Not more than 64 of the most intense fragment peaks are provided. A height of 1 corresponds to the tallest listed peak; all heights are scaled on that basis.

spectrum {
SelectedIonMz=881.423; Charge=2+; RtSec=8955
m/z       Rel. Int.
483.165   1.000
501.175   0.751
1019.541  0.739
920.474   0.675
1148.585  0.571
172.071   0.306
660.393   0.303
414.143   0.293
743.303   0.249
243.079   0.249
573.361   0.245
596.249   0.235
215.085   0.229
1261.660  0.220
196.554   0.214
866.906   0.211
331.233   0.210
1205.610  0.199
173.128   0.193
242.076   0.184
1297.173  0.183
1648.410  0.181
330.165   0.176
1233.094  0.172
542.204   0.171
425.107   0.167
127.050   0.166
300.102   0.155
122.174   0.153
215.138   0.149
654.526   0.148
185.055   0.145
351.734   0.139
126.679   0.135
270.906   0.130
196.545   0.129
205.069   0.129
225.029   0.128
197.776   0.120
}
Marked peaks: 483.165: b5-H2O | 501.175: b5 | 1019.541: y9 | 920.474: y8 | 1148.585: y10 | 172.071: GN internal | 660.393: y6 | 414.143: b4 | 743.303: b7 | 243.079: b2 | 573.361: y5 | 596.249: b6-H2O | 215.085: a2 | 1261.660: y11 | 331.233: y3 | 330.165: SLE internal | 300.102: b3
Best match: C(pyrocam)VGNSLEVMESLEALK
Estimated confidence: favoured, 75%
Alternative assignments: another sequence or form (outside chance, 25%)
Precursor neutral mass: 1760.831 Da

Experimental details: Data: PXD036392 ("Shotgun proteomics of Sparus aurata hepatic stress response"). Sample origin: Sparus aurata. Experimental condition: material: liver; trial: net handling; time: 45 days. Digested with trypsin. These spectra were measured on Q Exactive.